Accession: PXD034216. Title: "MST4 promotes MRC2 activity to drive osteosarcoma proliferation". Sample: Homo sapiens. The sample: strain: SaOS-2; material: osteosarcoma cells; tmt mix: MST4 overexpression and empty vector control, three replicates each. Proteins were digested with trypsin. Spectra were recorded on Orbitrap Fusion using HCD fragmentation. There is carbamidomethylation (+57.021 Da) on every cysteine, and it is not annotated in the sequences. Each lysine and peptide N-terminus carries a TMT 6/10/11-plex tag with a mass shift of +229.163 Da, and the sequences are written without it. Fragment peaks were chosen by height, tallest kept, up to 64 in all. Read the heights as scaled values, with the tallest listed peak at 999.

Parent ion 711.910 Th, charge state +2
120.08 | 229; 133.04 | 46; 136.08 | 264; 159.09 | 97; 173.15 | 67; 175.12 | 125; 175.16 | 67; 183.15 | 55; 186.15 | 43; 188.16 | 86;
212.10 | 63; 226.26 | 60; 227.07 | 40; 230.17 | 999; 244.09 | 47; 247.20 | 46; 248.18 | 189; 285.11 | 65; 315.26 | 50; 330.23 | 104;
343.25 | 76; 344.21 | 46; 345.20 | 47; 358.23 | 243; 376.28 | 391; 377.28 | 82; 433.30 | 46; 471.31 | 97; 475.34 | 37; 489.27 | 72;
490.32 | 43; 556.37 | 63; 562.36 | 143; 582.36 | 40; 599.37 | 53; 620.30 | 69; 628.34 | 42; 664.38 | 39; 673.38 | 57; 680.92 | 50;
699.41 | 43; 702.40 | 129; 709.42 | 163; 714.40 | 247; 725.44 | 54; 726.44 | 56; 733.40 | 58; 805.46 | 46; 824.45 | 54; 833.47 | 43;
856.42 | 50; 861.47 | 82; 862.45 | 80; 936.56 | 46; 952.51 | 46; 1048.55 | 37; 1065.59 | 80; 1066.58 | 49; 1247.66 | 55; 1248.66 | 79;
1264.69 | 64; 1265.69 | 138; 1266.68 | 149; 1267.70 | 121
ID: QLQDFWK
Conf.: 99%
Mods: only the fixed ones
Theoretical neutral mass: 1421.8073 Da
Explained intensity: 45%
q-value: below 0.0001
Protein match: Sorting nexin-21 (SNX21, Q969T3)
Organism: Homo sapiens
Stretches of unproven order: none
Ions assigned:
120.08 | 229 <Imm-F>; 133.04 | 46 <?>; 136.08 | 264 <?>; 159.09 | 97 <Imm-W>; 173.15 | 67 <?>; 175.12 | 125 <?>; 175.16 | 67 <?>; 183.15 | 55 <?>; 186.15 | 43 <?>; 188.16 | 86 <?>;
212.10 | 63 <?>; 226.26 | 60 <?>; 227.07 | 40 <?>; 230.17 | 999 <tag ion>; 244.09 | 47 <?>; 247.20 | 46 <?>; 248.18 | 189 <?>; 285.11 | 65 <?>; 315.26 | 50 <?>; 330.23 | 104 <a1>;
343.25 | 76 <?>; 344.21 | 46 <?>; 345.20 | 47 <?>; 358.23 | 243 <b1>; 376.28 | 391 <y1>; 377.28 | 82 <?>; 433.30 | 46 <?>; 471.31 | 97 <b2>; 475.34 | 37 <?>; 489.27 | 72 <?>;
490.32 | 43 <?>; 556.37 | 63 <?>; 562.36 | 143 <?>; 582.36 | 40 <?>; 599.37 | 53 <b3>; 620.30 | 69 <?>; 628.34 | 42 <?>; 664.38 | 39 <?>; 673.38 | 57 <?>; 680.92 | 50 <?>;
699.41 | 43 <?>; 702.40 | 129 <?>; 709.42 | 163 <y3>; 714.40 | 247 <b4>; 725.44 | 54 <?>; 726.44 | 56 <?>; 733.40 | 58 <?>; 805.46 | 46 <?>; 824.45 | 54 <y4>; 833.47 | 43 <a5>;
856.42 | 50 <?>; 861.47 | 82 <b5>; 862.45 | 80 <?>; 936.56 | 46 <?>; 952.51 | 46 <y5>; 1048.55 | 37 <?>; 1065.59 | 80 <y6>; 1066.58 | 49 <?>; 1247.66 | 55 <?>; 1248.66 | 79 <?>;
1264.69 | 64 <?>; 1265.69 | 138 <?>; 1266.68 | 149 <?>; 1267.70 | 121 <?>